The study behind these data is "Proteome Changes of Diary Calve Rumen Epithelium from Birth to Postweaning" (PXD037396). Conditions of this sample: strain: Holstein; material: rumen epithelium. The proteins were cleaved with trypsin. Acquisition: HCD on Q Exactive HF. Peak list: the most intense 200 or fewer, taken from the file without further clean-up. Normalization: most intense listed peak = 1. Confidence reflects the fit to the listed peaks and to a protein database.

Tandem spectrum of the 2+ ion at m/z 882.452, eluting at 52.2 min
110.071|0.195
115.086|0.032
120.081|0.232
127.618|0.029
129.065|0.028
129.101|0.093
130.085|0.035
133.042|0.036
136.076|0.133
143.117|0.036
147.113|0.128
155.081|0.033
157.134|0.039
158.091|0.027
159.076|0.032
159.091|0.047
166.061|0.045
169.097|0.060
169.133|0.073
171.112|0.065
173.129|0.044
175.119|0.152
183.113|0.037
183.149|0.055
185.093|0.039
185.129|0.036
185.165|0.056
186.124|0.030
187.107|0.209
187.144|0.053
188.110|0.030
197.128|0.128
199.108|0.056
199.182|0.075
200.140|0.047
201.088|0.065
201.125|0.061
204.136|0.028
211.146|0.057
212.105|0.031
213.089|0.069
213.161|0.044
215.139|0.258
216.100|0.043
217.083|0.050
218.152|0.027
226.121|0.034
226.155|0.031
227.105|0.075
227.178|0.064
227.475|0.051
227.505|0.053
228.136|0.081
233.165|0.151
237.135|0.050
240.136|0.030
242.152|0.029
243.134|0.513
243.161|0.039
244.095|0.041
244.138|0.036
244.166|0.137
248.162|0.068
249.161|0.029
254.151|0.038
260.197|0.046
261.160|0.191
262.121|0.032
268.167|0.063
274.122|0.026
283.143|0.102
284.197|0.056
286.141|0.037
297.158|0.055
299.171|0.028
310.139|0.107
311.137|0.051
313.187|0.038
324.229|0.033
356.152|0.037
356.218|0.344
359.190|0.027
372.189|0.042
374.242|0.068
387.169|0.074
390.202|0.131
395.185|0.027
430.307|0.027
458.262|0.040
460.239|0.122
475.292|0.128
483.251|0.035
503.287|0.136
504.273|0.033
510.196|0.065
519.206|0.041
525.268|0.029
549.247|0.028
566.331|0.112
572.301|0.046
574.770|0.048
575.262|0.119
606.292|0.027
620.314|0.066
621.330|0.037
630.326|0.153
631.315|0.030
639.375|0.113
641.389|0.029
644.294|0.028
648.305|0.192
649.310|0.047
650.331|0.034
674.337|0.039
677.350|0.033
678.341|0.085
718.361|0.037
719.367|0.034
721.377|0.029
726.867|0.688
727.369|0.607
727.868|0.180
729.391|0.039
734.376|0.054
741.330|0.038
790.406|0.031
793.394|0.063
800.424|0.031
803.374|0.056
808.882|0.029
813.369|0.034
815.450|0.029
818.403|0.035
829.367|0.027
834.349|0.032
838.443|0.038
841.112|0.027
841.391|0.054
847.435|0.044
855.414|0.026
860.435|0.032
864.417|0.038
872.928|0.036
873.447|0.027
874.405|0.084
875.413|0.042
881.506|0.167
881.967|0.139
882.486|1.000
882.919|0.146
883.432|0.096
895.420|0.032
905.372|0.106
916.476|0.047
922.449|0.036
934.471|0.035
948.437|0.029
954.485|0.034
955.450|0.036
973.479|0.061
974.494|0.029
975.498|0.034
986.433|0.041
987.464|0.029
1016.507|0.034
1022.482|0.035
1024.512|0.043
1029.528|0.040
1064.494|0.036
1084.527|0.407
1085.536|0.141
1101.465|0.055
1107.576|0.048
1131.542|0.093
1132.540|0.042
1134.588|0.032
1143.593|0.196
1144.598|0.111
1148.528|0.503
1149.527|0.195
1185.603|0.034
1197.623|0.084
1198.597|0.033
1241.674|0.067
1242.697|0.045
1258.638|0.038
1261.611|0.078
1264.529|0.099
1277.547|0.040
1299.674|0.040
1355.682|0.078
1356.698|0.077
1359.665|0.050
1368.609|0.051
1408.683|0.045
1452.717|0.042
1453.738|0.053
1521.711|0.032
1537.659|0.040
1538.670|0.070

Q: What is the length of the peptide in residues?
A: A total of 15 residues.

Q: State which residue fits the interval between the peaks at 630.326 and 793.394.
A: A difference of 163.068 is observed; it matches tyrosine (Y), residue mass 163.063.

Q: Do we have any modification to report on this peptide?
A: Affirmative: oxidation on M11.

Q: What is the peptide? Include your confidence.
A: LELFLPEEYPM(+15.99)AAPK
Posterior probability: 0.99

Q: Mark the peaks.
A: Imm-F 120.081, y1-H2O 129.101, y1-NH3 130.085, Imm-Y 136.076, y1 147.113, a2 215.139, y2-H2O 226.155, AAP internal 240.136, b2 243.134, b2 iso1 244.138, y2 244.166, b3 356.218, ELF-H2O internal 372.189, LFL internal 374.242, PM(+15.99)AA internal 387.169, ELF internal 390.202, a4 475.292, b4 503.287, PEEY internal 519.206, y6-CH4SO 566.331, y10++ 574.770, y6 630.326, y11++ 631.315, y7-CH4SO 729.391, y7 793.394, precursor-H2O++ 873.447, y10-CH4SO 1084.527, y10-CH4SO iso1 1085.536, y10 1148.528, y10 iso1 1149.527, y11 1261.611, y12 1408.683

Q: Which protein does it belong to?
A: Ubiquitin-conjugating enzyme E2 N (UBE2N, Q0P5K3), residues 54 to 68.